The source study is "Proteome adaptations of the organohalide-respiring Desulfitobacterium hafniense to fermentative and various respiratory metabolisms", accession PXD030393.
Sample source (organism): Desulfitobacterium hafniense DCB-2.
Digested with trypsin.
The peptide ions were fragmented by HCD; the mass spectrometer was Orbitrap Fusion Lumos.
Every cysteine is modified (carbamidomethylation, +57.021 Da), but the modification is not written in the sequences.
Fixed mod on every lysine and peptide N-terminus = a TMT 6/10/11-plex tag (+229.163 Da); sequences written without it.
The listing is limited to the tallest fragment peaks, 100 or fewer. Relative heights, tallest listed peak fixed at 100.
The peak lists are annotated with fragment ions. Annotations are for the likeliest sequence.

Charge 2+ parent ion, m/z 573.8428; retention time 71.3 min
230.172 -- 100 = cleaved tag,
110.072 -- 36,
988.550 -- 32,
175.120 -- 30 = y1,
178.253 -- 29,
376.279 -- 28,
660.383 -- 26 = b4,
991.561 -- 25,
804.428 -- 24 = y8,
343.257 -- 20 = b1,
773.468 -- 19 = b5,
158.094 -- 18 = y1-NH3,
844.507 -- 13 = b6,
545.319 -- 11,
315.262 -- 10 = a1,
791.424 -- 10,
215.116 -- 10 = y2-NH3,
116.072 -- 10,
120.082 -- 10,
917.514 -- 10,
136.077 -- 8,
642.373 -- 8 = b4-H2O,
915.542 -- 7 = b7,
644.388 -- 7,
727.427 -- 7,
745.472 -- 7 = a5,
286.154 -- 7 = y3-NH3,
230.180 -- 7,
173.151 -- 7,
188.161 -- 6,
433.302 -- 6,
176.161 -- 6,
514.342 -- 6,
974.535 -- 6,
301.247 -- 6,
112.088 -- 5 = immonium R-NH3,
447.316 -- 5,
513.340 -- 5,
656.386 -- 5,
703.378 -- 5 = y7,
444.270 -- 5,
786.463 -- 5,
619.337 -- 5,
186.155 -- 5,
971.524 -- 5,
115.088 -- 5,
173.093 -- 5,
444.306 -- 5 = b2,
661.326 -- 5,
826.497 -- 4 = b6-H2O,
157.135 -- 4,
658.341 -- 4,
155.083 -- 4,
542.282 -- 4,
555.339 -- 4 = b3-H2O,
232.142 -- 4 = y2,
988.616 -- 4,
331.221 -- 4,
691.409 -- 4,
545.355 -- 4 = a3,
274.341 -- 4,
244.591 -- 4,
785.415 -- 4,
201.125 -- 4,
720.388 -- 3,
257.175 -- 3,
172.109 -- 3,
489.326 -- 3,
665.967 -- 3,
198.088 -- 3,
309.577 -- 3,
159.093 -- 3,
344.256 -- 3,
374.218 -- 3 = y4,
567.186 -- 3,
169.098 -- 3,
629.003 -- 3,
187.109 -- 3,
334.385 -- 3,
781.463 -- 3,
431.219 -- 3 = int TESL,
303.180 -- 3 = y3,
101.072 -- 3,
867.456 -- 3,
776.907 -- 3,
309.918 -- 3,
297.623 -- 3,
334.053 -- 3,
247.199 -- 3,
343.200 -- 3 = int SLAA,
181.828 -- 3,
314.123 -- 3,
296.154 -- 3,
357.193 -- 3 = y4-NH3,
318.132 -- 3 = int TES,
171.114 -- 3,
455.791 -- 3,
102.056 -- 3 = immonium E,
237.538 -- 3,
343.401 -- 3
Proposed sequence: LTESLAAGR
P(correct): 0.99
Runners-up: none found
Modifications: only the fixed ones
Error: +9.0 ppm
Share of listed intensity explained: 43%
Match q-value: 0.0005
Protein match: Acetolactate synthase (Dhaf_1175, B8G118)
Organism: Desulfitobacterium hafniense